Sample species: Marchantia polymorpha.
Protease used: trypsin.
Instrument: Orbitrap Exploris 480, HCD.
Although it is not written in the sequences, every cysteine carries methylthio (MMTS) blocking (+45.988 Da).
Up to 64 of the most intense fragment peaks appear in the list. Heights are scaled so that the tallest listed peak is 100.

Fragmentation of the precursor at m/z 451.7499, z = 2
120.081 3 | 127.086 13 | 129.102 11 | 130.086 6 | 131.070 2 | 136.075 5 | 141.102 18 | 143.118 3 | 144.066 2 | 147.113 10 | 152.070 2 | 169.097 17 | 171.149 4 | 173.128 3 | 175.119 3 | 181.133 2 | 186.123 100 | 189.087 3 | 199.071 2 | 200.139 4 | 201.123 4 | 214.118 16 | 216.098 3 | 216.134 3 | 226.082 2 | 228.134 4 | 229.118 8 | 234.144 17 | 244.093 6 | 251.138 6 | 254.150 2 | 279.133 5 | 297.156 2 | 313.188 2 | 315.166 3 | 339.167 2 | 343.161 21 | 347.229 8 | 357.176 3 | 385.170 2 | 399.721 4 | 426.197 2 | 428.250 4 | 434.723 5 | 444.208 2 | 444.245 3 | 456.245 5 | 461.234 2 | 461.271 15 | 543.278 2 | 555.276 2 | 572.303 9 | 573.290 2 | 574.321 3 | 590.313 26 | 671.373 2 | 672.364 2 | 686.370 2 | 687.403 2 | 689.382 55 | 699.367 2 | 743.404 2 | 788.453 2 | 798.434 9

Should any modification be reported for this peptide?
Nope.

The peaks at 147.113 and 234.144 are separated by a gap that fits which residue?
It works out to 87.031, which fits serine (S) (residue mass 87.032).

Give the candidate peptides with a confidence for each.
NVVENLSK (prob. 99%)

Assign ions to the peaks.
129.10: y1-H2O; 130.09: y1-NH3; 147.11: y1; 173.13: int. LS-CO; 186.12: a2; 200.14: int. NL-CO; 201.12: int. LS; 214.12: b2; 216.10: int. EN-CO; 216.13: y2-H2O; 226.08: int. EN-H2O; 228.13: int. NL; 229.12: int. VE; 234.14: y2; 244.09: int. EN; 297.16: int. NLS-H2O; 313.19: b3; 315.17: int. NLS; 339.17: int. ENL-H2O; 343.16: int. VEN; 347.23: y3; 357.18: int. ENL; 444.21: int. ENLS; 444.25: y4-NH3; 456.25: int. VENL; 461.27: y4; 572.30: y5-H2O; 573.29: y5-NH3; 590.31: y5; 671.37: y6-H2O; 689.38: y6; 788.45: y7

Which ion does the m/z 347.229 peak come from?
It is y3 at m/z 347.229: the last 3 residues (LSK), charge 1+.

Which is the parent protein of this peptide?
Reticulon-like protein (Mp_6g03260, A0AAF6BN29), residues 16 to 23.

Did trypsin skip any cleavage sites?
No.

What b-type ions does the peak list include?
b2 and b3.